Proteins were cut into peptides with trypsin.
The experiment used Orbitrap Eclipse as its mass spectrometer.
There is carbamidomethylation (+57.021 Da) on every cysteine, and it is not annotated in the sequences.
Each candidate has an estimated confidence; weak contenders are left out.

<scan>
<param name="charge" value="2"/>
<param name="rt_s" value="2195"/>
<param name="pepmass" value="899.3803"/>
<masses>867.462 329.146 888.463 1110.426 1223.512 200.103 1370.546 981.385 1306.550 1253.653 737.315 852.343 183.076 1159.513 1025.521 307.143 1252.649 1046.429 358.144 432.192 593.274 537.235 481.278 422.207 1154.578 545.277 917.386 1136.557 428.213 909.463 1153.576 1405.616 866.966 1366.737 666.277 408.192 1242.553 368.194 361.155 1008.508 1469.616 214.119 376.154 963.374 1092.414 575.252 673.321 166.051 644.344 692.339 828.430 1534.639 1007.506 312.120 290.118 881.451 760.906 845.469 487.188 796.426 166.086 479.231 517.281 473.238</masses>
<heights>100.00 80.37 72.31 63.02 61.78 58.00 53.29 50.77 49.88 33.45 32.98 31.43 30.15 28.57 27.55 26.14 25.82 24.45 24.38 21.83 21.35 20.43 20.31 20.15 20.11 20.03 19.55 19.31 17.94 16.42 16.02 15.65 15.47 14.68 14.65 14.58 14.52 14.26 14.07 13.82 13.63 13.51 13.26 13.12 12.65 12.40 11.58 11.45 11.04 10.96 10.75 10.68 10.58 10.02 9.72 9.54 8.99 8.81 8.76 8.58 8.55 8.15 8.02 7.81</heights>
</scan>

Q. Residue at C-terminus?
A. The residue is lysine (K).

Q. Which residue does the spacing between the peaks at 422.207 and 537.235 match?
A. gap=115.028; residue=aspartate (D); residue mass=115.027

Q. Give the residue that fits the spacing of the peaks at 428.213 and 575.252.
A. Gap: 147.039 | Match: methionine (M) with oxidation | Residue mass: 147.035

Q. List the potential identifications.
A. AQEVM(ox)LEEDAEDM(ox)QK
ID confidence: 99%

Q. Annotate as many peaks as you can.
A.
329.146	b(3)
1110.426	y(9)
1223.512	y(10)
200.103	b(2)
1370.546	y(11)
981.385	y(8)
1306.550	y(11)-CH4SO
737.315	y(6)
852.343	y(7)
183.076	b(2)-NH3
1159.513	y(10)-CH4SO
1046.429	y(9)-CH4SO
358.144	int EVM(ox)-H2O
537.235	y(4)
422.207	y(3)
917.386	y(8)-CH4SO
428.213	b(4)
1405.616	y(12)-CH4SO
666.277	y(5)
1469.616	y(12)
376.154	int EVM(ox)
963.374	y(8)-H2O
1092.414	y(9)-H2O
575.252	b(5)
673.321	y(6)-CH4SO
312.120	b(3)-NH3
473.238	y(4)-CH4SO
Looks chimeric with: AAAM(ox)ALVQHPVVNATCK [z=2] - b(3) 214.119, y(2) 307.143, b(4) 361.155, y(3) 408.192, b(5) 432.192, y(4) 479.231, b(6) 545.277, y(5) 593.274, b(7) 644.344, y(6) 692.339, y(8) 888.463, b(9) 909.463, y(9) 1025.521, y(10) 1153.576, y(11) 1252.649